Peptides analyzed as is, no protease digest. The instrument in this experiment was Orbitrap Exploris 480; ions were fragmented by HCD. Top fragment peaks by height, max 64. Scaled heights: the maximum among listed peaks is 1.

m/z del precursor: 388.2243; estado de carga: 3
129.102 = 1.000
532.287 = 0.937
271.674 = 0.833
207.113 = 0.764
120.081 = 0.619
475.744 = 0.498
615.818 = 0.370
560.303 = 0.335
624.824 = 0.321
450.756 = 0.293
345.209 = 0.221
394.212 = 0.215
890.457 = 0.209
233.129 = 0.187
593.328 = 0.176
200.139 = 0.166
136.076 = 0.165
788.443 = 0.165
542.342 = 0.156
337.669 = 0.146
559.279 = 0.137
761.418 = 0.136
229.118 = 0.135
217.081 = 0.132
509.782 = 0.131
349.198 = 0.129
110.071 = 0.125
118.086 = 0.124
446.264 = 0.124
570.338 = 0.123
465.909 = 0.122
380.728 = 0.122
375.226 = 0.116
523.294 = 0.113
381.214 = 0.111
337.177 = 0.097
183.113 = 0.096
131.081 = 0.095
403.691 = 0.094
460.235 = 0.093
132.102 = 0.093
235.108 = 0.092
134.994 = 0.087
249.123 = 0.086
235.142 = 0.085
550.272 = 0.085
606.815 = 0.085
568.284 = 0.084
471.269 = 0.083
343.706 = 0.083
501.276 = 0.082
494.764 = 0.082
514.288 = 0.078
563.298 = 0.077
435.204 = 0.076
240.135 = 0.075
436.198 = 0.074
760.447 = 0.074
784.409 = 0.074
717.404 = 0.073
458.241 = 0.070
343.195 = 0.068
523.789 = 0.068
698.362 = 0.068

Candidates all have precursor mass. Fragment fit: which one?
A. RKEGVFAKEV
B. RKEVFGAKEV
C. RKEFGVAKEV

A fits best.

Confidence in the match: 99%
Peak annotations:
y1	118.086
imm. F	120.081
y2-H2O	229.118
y3	375.226
y4	446.264
b4	471.269
b9-H2O²⁺	514.288
b9²⁺	523.294
a5	542.342
b5	570.338
y5	593.328
b6	717.404
a7	760.447
b7	788.443